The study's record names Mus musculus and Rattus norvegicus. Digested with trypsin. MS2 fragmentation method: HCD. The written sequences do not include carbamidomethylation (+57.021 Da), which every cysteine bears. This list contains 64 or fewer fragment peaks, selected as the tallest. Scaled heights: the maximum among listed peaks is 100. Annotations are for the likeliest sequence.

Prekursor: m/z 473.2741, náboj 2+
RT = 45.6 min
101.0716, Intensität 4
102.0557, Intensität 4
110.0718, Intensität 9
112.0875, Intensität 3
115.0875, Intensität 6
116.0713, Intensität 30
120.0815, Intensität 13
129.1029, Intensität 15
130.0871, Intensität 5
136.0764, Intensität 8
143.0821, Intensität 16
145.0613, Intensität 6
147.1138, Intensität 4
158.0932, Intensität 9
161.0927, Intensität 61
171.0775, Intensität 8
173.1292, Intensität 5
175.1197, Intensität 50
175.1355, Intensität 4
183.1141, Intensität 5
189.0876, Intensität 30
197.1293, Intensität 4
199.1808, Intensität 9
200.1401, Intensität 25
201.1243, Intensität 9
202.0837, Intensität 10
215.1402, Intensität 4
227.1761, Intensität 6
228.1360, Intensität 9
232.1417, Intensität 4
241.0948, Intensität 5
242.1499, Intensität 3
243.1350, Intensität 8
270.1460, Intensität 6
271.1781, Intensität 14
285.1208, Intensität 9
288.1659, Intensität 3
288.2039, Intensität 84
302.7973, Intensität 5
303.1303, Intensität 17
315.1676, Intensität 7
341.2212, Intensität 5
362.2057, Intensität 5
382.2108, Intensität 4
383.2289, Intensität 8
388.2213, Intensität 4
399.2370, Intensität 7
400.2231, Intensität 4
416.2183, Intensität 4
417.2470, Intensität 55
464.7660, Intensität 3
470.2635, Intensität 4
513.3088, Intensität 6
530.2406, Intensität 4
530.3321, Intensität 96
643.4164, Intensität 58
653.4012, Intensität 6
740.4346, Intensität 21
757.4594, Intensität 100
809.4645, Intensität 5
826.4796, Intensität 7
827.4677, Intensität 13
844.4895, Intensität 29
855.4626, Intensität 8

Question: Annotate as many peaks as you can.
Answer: 175.1197 -> y1 +R | 288.2039 -> y2 +I | 417.2470 -> y3 +E | 530.3321 -> y4 +L | 643.4164 -> y5 +L | 757.4594 -> y6 +N | 844.4895 -> y7 +S | 189.0876 -> b2 +TS | 303.1303 -> b3 +N | 416.2183 -> b4 +L | 158.0932 -> y1-NH3 | 271.1781 -> y2-NH3 | 399.2370 -> y3-H2O | 400.2231 -> y3-NH3 | 513.3088 -> y4-NH3 | 740.4346 -> y6-NH3 | 826.4796 -> y7-H2O | 827.4677 -> y7-NH3 | 171.0775 -> b2-H2O | 285.1208 -> b3-H2O | 161.0927 -> a2 | 388.2213 -> a4 | 199.1808 -> internal-LL-CO | 200.1401 -> internal-NL-CO | 202.0837 -> internal-SN | 215.1402 -> internal-LE-CO | 227.1761 -> internal-LL | 228.1360 -> internal-NL | 243.1350 -> internal-LE | 315.1676 -> internal-SNL | 341.2212 -> internal-NLL | 470.2635 -> internal-NLLE | 102.0557 -> imm E | 112.0875 -> imm R-NH3

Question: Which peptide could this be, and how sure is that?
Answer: TSNLLEIR - 99%

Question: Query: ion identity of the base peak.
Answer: Assignment for m/z 757.4594: y6, i.e. the last 6 residues (NLLEIR), charge 1+.

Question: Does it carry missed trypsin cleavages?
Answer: Zero.

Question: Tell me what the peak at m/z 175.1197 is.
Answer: The peak at m/z 175.1197 is the ion y1, which here means the last residue (R), charge 1+.